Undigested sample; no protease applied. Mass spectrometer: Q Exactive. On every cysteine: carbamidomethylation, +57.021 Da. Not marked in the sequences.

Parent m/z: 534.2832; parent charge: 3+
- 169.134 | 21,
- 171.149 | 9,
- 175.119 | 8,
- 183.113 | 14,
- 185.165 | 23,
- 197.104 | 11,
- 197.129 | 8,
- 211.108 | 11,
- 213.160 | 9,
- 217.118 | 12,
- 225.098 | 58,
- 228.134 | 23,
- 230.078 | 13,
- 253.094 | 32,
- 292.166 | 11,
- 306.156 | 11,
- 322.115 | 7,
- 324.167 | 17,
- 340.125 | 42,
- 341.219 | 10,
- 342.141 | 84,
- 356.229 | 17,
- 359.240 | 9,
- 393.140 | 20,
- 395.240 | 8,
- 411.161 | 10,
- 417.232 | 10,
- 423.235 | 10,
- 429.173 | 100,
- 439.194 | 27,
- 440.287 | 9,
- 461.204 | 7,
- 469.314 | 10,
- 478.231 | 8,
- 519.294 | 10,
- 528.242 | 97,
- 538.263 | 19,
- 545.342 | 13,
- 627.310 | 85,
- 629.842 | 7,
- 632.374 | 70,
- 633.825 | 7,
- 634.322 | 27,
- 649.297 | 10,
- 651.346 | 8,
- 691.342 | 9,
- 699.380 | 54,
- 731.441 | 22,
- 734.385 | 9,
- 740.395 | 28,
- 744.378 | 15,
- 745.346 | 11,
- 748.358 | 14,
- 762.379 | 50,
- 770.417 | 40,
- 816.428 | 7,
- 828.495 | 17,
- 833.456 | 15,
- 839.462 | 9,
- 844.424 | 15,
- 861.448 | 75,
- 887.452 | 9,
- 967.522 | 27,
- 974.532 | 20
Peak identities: y3 = 342.141, y4 = 429.173, y5 = 528.242, y6 = 627.310, y7 = 740.395, y8 = 839.462, y10 = 967.522, y12 2+ = 629.842, y14 2+ = 744.378, b2 = 228.134, b5 = 634.322, b6 = 691.342, b7 = 762.379, b8 = 861.448, b9 = 974.532, y4-H2O = 411.161, b2-NH3 = 211.108, b7-NH3 = 745.346, b8-NH3 = 844.424, a7 = 734.385, a8 = 833.456, VI-CO internal = 185.165, SH-CO internal = 197.104, VI internal = 213.160, SH internal = 225.098, ND internal = 230.078, HD internal = 253.094, YK internal = 292.166, VSH-H2O internal = 306.156, SHD-H2O internal = 322.115, VSH internal = 324.167, SHD internal = 340.125, GAVI internal = 341.219, KGAV internal = 356.229, NDY internal = 393.140, VVSH internal = 423.235, VSHD internal = 439.194
Leading candidate: INDYKGAVIVVSHDA, 99%
Mods: none
Formula: C71H113N19O23
Precursor error: +1.3 ppm
Share of listed intensity explained: 71%
Backbone bonds with an ion: 11 of 14
Taxon: Mus musculus
Observed mass: 1599.828 Da
Stretches of unproven order: Y4-K5, H13-A15